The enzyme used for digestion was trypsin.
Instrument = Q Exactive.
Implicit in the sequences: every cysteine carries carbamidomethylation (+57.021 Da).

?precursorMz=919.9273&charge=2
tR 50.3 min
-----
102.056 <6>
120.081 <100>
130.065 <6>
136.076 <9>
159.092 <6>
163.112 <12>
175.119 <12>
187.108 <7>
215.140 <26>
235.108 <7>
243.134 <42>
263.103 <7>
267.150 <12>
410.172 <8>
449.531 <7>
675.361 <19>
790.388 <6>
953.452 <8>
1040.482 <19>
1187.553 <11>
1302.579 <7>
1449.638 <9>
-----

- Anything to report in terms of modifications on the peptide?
  None.

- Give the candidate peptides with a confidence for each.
  LEFFDFSYDLNLCR
ID confidence: almost certain
Other contenders: nothing close

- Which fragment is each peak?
  102.06,immonium E
120.08,immonium F
136.08,immonium Y
175.12,y1
215.14,a2
235.11,int FS
243.13,b2
263.10,int FD
410.17,int FFD
675.36,y5
790.39,y6
953.45,y7
1040.48,y8
1187.55,y9
1302.58,y10
1449.64,y11